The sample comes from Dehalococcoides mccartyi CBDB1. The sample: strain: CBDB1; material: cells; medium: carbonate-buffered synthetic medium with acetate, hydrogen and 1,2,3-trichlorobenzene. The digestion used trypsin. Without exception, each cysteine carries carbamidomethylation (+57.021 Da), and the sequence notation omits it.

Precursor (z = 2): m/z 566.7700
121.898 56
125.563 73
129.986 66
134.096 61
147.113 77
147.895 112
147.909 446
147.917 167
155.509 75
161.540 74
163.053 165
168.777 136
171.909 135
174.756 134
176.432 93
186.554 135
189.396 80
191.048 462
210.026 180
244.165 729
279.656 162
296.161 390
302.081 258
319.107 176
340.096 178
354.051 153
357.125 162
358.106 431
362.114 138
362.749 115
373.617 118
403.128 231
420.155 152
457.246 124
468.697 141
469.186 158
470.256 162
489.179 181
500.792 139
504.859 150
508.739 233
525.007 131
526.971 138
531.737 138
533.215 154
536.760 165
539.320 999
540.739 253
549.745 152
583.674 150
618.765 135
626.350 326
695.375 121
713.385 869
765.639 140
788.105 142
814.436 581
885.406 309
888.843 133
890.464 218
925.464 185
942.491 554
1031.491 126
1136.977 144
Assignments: [(147.113, "y1"), (163.053, "a1"), (191.048, "b1"), (244.165, "y2"), (296.161, "internal-PPT"), (302.081, "b2-NH3"), (319.107, "b2"), (403.128, "b3-NH3"), (420.155, "b3"), (489.179, "b4-H2O"), (539.320, "y5"), (626.350, "y6"), (695.375, "y7-H2O"), (713.385, "y7"), (814.436, "y8"), (925.464, "y9-NH3"), (942.491, "y9")]
ID: (carb)-M(ox)QTSSPPTPK, probable, 90%
Modified residues: carbamylation on the N-terminus and oxidation on M1
Formula: C46H77N13O18S
Calculated mass: 1131.5230 Da
Precursor mass error: +2.1 ppm
Matched intensity: 47%
Cleavages seen: 7 of 9
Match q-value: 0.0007
Species: Dehalococcoides mccartyi
Measured neutral mass: 1131.525 Da